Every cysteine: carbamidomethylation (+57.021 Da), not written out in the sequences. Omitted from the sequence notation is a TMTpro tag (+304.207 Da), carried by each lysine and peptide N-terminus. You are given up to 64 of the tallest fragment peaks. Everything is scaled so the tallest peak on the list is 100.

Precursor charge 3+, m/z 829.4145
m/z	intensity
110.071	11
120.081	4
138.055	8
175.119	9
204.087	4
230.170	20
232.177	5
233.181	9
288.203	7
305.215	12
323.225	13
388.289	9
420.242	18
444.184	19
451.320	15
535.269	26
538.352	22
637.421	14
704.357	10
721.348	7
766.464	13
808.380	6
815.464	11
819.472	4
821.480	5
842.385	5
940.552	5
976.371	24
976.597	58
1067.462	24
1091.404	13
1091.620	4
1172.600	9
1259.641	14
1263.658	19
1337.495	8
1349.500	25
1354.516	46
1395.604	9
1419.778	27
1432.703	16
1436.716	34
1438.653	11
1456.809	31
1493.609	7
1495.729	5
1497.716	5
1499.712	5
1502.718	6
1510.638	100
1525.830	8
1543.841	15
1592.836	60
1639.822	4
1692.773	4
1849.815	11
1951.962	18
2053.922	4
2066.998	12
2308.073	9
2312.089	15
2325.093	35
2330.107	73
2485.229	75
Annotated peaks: 451.320: y1+; 538.352: y2+; 637.421: y3+; 766.464: y4+; 976.597: y6+; 1091.620: y7+; 1419.778: y10+; 1951.962: y15+; 2066.998: y16+; 420.242: b1+; 535.269: b2+; 721.348: b3+; 808.380: b4+; 1067.462: b7+; 1395.604: b10+; 1510.638: b11+; 1849.815: b14+; 1493.609: b11-NH3+; 444.184: int DGRD; 305.215: tag ion
Rank 1: DDWSGSDGRDDPIEVSK, probability 0.99
Calculated monoisotopic mass: 2485.2218 Da
Backbone bonds with an ion: 11 of 16
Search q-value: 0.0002
Source protein: Nuclear pore complex protein Nup133 (Nup133, D3Z8B2)
Position in protein: 1079-1095
Order not shown by the fragments: G5-D7, G8-D10, P12-I13

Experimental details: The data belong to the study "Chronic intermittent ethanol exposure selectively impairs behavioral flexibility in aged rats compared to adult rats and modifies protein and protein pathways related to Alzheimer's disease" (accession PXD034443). Taxonomy: Rattus norvegicus. The peptides come from proteins digested with trypsin. Acquisition instrument: Q Exactive HF.